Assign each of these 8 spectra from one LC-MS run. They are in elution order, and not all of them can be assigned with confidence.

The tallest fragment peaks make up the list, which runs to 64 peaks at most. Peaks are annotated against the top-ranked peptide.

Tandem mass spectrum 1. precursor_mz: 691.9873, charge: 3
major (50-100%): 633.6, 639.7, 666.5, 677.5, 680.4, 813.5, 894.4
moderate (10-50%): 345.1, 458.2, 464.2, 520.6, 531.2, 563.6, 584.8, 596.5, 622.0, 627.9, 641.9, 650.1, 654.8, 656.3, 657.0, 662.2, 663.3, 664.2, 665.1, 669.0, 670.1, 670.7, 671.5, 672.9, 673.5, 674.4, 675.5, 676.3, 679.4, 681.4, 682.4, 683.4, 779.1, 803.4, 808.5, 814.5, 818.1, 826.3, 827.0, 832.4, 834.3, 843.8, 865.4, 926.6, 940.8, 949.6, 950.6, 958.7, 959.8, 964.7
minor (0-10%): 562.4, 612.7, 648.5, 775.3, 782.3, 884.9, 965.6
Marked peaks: nothing assigned
Best candidate: no peptide assigned

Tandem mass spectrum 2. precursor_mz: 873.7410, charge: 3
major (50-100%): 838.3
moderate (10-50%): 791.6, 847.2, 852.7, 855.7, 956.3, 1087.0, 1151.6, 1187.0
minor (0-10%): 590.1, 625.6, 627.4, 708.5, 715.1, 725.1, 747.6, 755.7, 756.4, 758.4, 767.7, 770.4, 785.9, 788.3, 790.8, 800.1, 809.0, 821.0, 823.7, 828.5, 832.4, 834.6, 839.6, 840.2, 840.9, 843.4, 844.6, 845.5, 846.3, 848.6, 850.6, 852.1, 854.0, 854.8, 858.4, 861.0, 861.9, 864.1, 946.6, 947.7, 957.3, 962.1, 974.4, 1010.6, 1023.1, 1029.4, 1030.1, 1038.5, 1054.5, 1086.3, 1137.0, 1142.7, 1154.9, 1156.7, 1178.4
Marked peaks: y20^3+ (725.1); y16-H2O^2+ (838.3); y23^3+ (840.9); y8 (845.5); y16^2+ (847.2); y9 (946.6); y18^2+ (956.3); y21^2+ (1151.6); y22^2+ (1187.0)
Best candidate: VFAEN(+0.98)M(+15.99)C(+57.02)GLSEDATMTKESAVIAK [55%]

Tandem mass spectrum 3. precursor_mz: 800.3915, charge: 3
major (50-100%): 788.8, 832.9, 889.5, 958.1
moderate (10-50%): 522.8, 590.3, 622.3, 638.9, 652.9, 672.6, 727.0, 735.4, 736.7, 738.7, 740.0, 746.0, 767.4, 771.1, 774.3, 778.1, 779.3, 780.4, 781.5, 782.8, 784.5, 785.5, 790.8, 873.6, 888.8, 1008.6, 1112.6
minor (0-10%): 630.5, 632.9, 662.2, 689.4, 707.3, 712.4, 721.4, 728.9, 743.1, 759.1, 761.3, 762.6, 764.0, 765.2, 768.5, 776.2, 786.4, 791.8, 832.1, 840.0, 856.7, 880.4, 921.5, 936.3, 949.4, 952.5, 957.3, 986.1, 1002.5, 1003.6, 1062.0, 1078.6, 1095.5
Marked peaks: nothing assigned
Best candidate: unidentified

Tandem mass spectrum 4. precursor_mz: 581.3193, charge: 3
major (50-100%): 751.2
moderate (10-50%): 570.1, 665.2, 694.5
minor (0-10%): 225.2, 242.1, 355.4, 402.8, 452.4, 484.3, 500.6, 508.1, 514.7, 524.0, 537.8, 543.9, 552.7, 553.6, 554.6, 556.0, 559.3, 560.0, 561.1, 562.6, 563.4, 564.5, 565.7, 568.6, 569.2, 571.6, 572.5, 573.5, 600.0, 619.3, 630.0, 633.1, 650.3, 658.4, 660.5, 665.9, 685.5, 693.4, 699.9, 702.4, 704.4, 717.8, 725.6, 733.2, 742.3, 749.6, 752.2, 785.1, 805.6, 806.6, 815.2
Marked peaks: b2 (242.1); y13^3+ (543.9); y9^2+ (573.5); y10^2+ (630.0); y11-H2O^2+ (685.5); b6-H2O (693.4); y11^2+ (694.5); y12^2+ (751.2); y13^2+ (815.2)
Best candidate: IQLELNQVK(+57.02)SEIDR [55%] or IQLELNQVKSEID(+57.02)R [10%]
The fragments leave the site open.

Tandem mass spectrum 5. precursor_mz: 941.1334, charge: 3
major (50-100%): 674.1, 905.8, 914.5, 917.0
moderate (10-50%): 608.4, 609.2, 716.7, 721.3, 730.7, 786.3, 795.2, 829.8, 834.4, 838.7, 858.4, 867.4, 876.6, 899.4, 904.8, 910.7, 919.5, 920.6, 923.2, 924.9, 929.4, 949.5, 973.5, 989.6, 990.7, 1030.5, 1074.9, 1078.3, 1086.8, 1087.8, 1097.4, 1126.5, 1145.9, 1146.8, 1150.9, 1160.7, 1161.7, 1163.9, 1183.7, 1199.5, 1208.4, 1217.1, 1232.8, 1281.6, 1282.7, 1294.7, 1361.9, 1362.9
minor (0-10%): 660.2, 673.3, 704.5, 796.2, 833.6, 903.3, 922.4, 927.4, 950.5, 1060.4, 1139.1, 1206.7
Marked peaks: b12^2+ (730.7); y8 (876.6); b16^2+ (917.0); b17^2+ (973.5); y9 (989.6); y9 M+1 (990.7); y19^2+ (1074.9); y11 (1145.9); y11 M+1 (1146.8); y12 (1232.8); b23^2+ (1294.7); y13 (1361.9); y13 M+1 (1362.9)
Best candidate: TREGN(+0.98)DLYHEMIESGVINLKDATSK [60%]

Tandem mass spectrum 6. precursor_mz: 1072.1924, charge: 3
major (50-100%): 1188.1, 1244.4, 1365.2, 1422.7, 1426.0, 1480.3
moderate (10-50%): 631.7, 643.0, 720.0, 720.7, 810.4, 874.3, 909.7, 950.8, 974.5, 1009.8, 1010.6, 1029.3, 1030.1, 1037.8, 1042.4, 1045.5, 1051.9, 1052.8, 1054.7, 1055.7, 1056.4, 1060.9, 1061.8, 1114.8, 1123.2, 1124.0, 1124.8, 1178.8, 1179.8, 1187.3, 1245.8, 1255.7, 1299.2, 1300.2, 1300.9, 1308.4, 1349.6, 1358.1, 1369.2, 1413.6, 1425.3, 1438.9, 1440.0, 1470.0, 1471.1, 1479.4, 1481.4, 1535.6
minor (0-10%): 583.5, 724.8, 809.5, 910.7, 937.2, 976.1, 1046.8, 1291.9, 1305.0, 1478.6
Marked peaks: y10^2+ (631.7); y15^2+ (874.3); y17^2+ (974.5); y8-NH3 (1045.5); y20^2+ (1124.0); y22^2+ (1244.4); y23^2+ (1308.4); y24^2+ (1365.2); y25^2+ (1422.7); y26^2+ (1479.4)
Best candidate: EKNDLQLQVQAEAEGLADAEERC(+57.02)DQ(+0.98)LIK [65%] or EKNDLQLQ(+0.98)VQAEAEGLADAEERC(+57.02)DQLIK [10%]
The fragments leave the site open.

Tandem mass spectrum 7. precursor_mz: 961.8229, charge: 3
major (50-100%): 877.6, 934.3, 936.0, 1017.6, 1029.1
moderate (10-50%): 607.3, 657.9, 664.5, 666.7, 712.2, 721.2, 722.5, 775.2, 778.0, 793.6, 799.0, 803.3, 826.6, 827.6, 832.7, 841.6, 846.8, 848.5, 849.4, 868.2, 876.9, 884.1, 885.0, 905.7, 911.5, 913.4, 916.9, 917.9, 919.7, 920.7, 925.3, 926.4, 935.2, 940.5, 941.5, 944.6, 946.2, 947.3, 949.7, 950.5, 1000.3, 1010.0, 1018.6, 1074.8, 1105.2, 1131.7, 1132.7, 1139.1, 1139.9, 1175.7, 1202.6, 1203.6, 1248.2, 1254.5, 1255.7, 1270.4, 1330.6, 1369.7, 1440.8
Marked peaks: y6 (607.3); b12^2+ (664.5); b13^2+ (721.2); y14^2+ (722.5); b15^2+ (841.6); b16^2+ (876.9); b17^2+ (934.3); y10 (1017.6); y10 M+1 (1018.6); b20^2+ (1074.8); y11 (1131.7); y11 M+1 (1132.7); b21^2+ (1139.1); y12 (1202.6); y12 M+1 (1203.6); b23^2+ (1248.2); y24^2+ (1270.4); y13 (1330.6); b13 (1440.8)
Best candidate: DQTPGK(+57.02)GTLEDQIIQANPALEAFGNAK [40%] or (+57.02)-DQTPGKGTLEDQIIQANPALEAFGNAK [10%] or DQTPGKGTLE(+57.02)DQIIQANPALEAFGNAK [10%] or DQTPGKGTLED(+57.02)QIIQANPALEAFGNAK [5%]
The fragments leave the site open.

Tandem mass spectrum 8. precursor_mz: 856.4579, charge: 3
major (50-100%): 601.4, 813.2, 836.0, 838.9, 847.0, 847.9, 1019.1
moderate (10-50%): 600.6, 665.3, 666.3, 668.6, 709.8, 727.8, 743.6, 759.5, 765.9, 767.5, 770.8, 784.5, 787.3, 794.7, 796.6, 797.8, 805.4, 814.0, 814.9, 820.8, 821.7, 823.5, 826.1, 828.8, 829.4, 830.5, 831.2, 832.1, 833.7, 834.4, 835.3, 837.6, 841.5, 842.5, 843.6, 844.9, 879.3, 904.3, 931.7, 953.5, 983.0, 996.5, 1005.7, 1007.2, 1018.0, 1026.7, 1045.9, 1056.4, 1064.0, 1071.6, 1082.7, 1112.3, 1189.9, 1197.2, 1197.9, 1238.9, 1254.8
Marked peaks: y11^2+ (665.3); b5 (668.6); b6 (796.6); b15^2+ (904.3); y8 (931.7); b16^2+ (953.5); b8 (996.5); y17^2+ (1007.2); b17^2+ (1018.0); y18^2+ (1064.0); b20^2+ (1197.2)
Best candidate: (+57.02)-RNNLLQAELEELRAVVEQTER [60%]

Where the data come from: Sample source (organism): Mus musculus. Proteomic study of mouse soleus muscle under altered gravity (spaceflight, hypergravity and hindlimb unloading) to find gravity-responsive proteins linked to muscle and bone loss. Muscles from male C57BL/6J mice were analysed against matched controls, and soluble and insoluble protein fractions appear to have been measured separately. The proteins were cleaved with trypsin. Which instrument and fragmentation? LTQ Orbitrap Elite and CID. Fragment tolerance: 0.5 m/z.